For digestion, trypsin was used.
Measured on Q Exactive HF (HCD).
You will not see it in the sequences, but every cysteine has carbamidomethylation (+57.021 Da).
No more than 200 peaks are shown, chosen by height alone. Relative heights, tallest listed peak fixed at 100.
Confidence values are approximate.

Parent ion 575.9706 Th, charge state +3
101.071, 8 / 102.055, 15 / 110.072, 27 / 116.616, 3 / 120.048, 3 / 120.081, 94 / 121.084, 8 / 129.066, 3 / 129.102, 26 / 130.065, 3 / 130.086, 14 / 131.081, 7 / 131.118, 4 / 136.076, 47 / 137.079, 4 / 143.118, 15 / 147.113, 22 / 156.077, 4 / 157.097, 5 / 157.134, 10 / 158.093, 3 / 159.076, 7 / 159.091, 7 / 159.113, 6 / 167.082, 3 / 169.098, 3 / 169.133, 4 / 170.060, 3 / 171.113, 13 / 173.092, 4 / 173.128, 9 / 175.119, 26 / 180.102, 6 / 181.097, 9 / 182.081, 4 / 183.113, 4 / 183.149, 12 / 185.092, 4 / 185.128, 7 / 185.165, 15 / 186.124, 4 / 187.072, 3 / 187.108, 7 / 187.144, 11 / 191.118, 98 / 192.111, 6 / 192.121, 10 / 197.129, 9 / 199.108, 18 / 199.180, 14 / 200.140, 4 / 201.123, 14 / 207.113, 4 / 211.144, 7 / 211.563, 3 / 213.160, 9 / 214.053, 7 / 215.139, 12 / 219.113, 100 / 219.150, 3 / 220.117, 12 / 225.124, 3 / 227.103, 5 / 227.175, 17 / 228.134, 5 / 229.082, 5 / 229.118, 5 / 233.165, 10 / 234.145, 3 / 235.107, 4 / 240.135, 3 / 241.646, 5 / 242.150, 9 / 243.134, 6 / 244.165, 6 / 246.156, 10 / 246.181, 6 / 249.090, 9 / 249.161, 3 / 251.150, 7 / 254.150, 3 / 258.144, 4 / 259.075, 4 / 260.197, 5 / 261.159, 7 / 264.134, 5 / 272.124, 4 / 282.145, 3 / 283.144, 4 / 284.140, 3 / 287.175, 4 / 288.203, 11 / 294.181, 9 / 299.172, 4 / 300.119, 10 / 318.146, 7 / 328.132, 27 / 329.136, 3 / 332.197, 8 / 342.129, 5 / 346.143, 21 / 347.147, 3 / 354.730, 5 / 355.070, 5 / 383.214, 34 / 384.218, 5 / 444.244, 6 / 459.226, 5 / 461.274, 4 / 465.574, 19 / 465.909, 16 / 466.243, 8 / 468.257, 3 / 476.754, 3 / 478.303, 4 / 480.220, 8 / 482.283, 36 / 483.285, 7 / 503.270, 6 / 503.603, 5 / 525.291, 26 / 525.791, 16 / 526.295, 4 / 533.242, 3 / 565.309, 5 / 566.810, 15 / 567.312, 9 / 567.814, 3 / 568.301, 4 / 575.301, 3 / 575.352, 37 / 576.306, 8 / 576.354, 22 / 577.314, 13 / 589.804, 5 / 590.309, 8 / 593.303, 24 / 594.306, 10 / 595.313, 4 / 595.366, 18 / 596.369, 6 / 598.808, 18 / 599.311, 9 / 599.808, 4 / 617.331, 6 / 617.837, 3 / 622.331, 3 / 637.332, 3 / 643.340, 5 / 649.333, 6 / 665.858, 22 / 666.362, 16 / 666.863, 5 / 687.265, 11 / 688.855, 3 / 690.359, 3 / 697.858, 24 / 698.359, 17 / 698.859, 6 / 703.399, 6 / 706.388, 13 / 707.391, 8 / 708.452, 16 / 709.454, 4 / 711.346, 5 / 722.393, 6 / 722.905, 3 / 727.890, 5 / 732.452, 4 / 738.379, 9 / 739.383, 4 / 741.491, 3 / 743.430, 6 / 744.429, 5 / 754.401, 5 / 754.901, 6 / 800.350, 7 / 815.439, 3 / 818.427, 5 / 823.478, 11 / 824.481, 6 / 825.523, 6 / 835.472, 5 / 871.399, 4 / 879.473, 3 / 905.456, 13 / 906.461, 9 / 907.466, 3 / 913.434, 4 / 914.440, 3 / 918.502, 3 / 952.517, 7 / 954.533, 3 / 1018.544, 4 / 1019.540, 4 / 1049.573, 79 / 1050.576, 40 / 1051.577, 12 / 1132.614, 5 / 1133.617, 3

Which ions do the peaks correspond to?
y1 +R 175.119, y2 +A 246.156, y3 +H 383.214, y3++ 192.111, y4 +V 482.283, y4++ 241.646, y5 +L 595.366, y6 +L 708.452, y6++ 354.730, y7 +D 823.478, y8 +E 952.517, y9 +P 1049.573, y9++ 525.291, y10++ +M[Oxidation] 598.808, y11++ +T 649.333, y12++ +P 697.858, y12+++ 465.574, y13++ +L 754.401, y13+++ 503.270, b2 +AF 219.113, b3 +L 332.197, y1-NH3 158.093, y10-CH4SO 1132.614, y10-CH4SO++ 566.810, y10-H2O++ 589.804, y11-CH4SO++ 617.331, y12-CH4SO++ 665.858, y12-H2O++ 688.855, a2 191.118, PT-CO internal 171.113, PT-H2O internal 181.097, LP-CO internal 183.149, LV-CO internal 185.165, PT internal 199.108, LL-CO internal 199.180, DL-CO internal 201.123, LP internal 211.144, LV internal 213.160, PE internal 227.103, LL internal 227.175, DL internal 229.118, FL-CO internal 233.165, TM[Oxidation] internal 249.090, FL internal 261.159, PTM[Oxidation]-H2O internal 328.132, PED internal 342.129, PTM[Oxidation] internal 346.143, LPTM[Oxidation] internal 459.226, PEDLL internal 568.301, PTM[Oxidation]PED internal 687.265, Imm-E 102.055, Imm-H 110.072, Imm-F 120.081, Imm-F 13C 121.084, a2 13C 192.121, b2 13C 220.117, PTM[Oxidation]-H2O internal 13C 329.136, PTM[Oxidation] internal 13C 347.147, y3 13C 384.218, y12+++ 13C 465.909, y12+++ 13C2 466.243, y4 13C 483.285, y13+++ 13C 503.603, y9++ 13C 525.791, y9++ 13C2 526.295, y10-CH4SO++ 13C 567.312, y10-CH4SO++ 13C2 567.814, y10-H2O++ 13C 590.309, y5 13C 596.369, y10++ 13C 599.311, y10++ 13C2 599.808, y11-CH4SO++ 13C 617.837, y12-CH4SO++ 13C 666.362, y12-CH4SO++ 13C2 666.863, y12++ 13C 698.359, y12++ 13C2 698.859, y6 13C 709.454, y13++ 13C 754.901, y7 13C 824.481, y9 13C 1050.576, y9 13C2 1051.577, y10-CH4SO 13C 1133.617

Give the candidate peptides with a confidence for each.
AFLPTM[Oxidation]PEDLLVHAR
Match probability: 99%